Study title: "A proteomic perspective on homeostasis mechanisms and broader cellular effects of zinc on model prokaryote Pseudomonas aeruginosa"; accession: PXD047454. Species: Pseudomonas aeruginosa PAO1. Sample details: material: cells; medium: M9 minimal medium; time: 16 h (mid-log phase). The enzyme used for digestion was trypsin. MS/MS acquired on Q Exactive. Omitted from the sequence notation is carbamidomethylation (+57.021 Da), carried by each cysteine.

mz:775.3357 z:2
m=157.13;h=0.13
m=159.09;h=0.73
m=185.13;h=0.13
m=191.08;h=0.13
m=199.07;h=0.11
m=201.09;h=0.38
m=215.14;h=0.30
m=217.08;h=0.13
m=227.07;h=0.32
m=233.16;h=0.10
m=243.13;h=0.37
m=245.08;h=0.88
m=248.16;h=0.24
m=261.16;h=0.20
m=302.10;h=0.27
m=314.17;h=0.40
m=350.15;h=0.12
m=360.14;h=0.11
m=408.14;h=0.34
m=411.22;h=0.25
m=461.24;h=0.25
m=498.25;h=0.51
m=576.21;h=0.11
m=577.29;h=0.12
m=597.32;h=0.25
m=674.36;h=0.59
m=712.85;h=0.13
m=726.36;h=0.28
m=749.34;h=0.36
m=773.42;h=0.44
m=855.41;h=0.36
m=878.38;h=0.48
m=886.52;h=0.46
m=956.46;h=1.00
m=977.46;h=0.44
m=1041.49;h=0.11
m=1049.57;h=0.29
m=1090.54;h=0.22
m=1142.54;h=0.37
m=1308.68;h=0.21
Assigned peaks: immonium W = 159.09; a2+ = 217.08; b2-H2O+ = 227.07; b2+ = 245.08; y2+ = 248.16; internal YW = 350.15; internal TEE = 360.14; b3+ = 408.14; y3+ = 411.22; y4+ = 498.25; b4-H2O+ = 576.21; y5+ = 597.32; y6+ = 726.36; y7+ = 855.41; y8+ = 956.46; y9+ = 1142.54
Leading candidate: EDYWTEEVSYTK
Assignment confidence: 99%
Close rivals: -
Modified residues: none | Chemical formula: C70H96N14O26 | Monoisotopic mass: 1548.6620 Da | Cleavages seen: 9 of 11 | Source protein: Quinoprotein ethanol dehydrogenase (exaA, Q9Z4J7) | Protein positions: 469-480
Likely co-fragmented peptide: IETGTYLVAAAATGGR (2+), giving b2+ = 243.13; y8+ = 674.36; y9+ = 773.42; y11+ = 1049.57; y14+ = 1308.68